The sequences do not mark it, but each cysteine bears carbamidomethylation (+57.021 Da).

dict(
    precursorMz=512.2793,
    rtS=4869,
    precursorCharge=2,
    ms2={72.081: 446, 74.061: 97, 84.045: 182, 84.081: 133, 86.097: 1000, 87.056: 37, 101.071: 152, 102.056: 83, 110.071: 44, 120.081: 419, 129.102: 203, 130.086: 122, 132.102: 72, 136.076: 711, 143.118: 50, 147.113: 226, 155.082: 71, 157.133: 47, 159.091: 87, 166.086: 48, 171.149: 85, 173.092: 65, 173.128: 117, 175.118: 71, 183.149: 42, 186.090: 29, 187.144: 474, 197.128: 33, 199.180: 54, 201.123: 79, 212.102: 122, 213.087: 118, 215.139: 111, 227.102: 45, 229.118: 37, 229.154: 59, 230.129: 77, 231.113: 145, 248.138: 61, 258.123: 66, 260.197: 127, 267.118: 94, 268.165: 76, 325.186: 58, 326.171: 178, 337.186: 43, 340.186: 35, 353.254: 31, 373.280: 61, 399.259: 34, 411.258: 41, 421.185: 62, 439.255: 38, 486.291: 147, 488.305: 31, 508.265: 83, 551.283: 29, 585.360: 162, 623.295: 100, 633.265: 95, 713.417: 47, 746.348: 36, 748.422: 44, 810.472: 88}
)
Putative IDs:
1. QFYPDLIK: 0.99
PTMs: none
Chemical formula: C50H74N10O13
Theoretical neutral mass: 1022.5437 Da
Protein: Methanethiol oxidase (selenbp1, Q6PHD9)
Location: 397-404
Protein's organism: Danio rerio
Residues whose order the peaks leave open: Q1-F2
Fragment annotation: 84.045: immonium Q-NH3, 84.081: immonium K-NH3, 86.097: immonium L/I, 101.071: a1, 120.081: immonium F, 129.102: y1-H2O, 130.086: y1-NH3, 136.076: immonium Y, 147.113: y1, 201.123: DL-CO internal, 213.087: PD internal, 229.118: DL internal, 248.138: a2, 258.123: b2-H2O, 260.197: y2, 326.171: PDL internal, 373.280: y3, 421.185: b3-H2O, 439.255: PDLI internal, 488.305: y4, 585.360: y5, 633.265: b5-H2O, 746.348: b6-H2O, 748.422: y6

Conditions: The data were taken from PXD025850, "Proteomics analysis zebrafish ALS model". Taxonomy: Danio rerio. Protease: trypsin. Instrument = Q Exactive.